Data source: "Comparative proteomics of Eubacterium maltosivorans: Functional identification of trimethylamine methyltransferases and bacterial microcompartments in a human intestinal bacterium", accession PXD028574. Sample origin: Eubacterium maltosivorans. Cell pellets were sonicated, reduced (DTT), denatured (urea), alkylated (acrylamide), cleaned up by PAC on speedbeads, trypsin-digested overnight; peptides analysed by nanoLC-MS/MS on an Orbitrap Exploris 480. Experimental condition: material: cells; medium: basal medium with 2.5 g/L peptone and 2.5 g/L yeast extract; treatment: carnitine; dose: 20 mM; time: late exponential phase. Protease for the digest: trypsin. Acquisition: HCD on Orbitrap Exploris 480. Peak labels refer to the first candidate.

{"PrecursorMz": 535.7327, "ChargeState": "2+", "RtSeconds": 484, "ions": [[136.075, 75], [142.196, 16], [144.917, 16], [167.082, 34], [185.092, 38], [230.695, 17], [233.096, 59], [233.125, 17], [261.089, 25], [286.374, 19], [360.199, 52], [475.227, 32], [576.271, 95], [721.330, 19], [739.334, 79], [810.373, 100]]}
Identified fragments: Y immonium (136.075), a(2) (233.096), b(2) (261.089), y(3) (360.199), y(4) (475.227), y(5) (576.271), y(6)-H2O (721.330), y(6) (739.334), y(7) (810.373)
Match: EMAYTDQGR (secure)
Modified residues: none
Molecular formula: C43H67N13O17S
Calculated mass: 1069.4499 Da
Mass error: +0.9 ppm
Intensity explained: 77%
Cleavages seen: 5 of 8
Source protein: Translation initiation factor IF-3 (infC, A0A4P9C753)
Species: Eubacterium maltosivorans
Neutral mass: 1069.451 Da
Order taken from the database: E1-M2, Q7-R9